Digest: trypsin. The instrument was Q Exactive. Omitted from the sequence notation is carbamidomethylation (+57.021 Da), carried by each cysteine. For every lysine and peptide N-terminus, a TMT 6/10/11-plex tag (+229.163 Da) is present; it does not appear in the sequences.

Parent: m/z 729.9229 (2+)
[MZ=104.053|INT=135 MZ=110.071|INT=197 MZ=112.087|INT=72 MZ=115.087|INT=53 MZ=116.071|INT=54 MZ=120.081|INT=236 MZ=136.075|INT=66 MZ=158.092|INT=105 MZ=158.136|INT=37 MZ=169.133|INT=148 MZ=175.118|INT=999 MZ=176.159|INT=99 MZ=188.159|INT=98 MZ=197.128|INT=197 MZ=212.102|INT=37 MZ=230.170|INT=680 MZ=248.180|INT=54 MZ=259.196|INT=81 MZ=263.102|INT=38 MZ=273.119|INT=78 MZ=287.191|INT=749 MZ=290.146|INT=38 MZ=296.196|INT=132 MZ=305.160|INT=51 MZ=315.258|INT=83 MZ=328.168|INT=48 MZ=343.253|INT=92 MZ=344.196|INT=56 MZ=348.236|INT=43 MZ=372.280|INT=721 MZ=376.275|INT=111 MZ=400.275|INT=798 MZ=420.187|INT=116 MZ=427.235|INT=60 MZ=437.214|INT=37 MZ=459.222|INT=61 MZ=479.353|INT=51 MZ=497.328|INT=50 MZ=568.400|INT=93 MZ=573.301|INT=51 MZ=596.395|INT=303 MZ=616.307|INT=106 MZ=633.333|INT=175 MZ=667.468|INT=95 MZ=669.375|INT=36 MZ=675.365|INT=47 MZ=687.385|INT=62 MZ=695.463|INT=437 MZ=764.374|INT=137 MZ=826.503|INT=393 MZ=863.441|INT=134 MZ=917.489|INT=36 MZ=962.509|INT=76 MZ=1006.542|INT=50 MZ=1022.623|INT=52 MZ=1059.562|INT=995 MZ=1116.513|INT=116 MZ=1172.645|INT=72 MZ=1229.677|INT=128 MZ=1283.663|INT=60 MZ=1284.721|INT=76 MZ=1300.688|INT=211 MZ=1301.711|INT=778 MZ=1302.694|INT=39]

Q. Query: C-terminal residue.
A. Arginine [R].

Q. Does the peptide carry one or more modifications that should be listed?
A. No, nothing to report.

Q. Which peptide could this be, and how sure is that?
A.
1. GLPVVMPVFDR | high

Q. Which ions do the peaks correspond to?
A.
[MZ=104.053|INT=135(imm(M)) MZ=110.071|INT=197(unassigned) MZ=112.087|INT=72(imm(R-NH3)) MZ=115.087|INT=53(unassigned) MZ=116.071|INT=54(unassigned) MZ=120.081|INT=236(imm(F)) MZ=136.075|INT=66(unassigned) MZ=158.092|INT=105(y1-NH3) MZ=158.136|INT=37(unassigned) MZ=169.133|INT=148(PV-CO internal) MZ=175.118|INT=999(y1) MZ=176.159|INT=99(unassigned) MZ=188.159|INT=98(unassigned) MZ=197.128|INT=197(PV internal) MZ=212.102|INT=37(unassigned) MZ=230.170|INT=680(whole tag) MZ=248.180|INT=54(unassigned) MZ=259.196|INT=81(a1) MZ=263.102|INT=38(FD internal) MZ=273.119|INT=78(y2-NH3) MZ=287.191|INT=749(b1) MZ=290.146|INT=38(y2) MZ=296.196|INT=132(PVV internal) MZ=305.160|INT=51(unassigned) MZ=315.258|INT=83(unassigned) MZ=328.168|INT=48(VMP internal) MZ=343.253|INT=92(unassigned) MZ=344.196|INT=56(PVF internal) MZ=348.236|INT=43(unassigned) MZ=372.280|INT=721(a2) MZ=376.275|INT=111(unassigned) MZ=400.275|INT=798(b2) MZ=420.187|INT=116(y3-NH3) MZ=427.235|INT=60(PVVM internal) MZ=437.214|INT=37(y3) MZ=459.222|INT=61(PVFD internal) MZ=479.353|INT=51(unassigned) MZ=497.328|INT=50(b3) MZ=568.400|INT=93(a4) MZ=573.301|INT=51(unassigned) MZ=596.395|INT=303(b4) MZ=616.307|INT=106(y5-NH3) MZ=633.333|INT=175(y5) MZ=667.468|INT=95(a5) MZ=669.375|INT=36(unassigned) MZ=675.365|INT=47(unassigned) MZ=687.385|INT=62(unassigned) MZ=695.463|INT=437(b5) MZ=764.374|INT=137(y6) MZ=826.503|INT=393(b6) MZ=863.441|INT=134(y7) MZ=917.489|INT=36(unassigned) MZ=962.509|INT=76(y8) MZ=1006.542|INT=50(unassigned) MZ=1022.623|INT=52(b8) MZ=1059.562|INT=995(y9) MZ=1116.513|INT=116(unassigned) MZ=1172.645|INT=72(y10) MZ=1229.677|INT=128(unassigned) MZ=1283.663|INT=60(unassigned) MZ=1284.721|INT=76(b10) MZ=1300.688|INT=211(unassigned) MZ=1301.711|INT=778(unassigned) MZ=1302.694|INT=39(unassigned)]

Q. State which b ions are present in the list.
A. b1, b2, b3, b4, b5, b6, b8 and b10.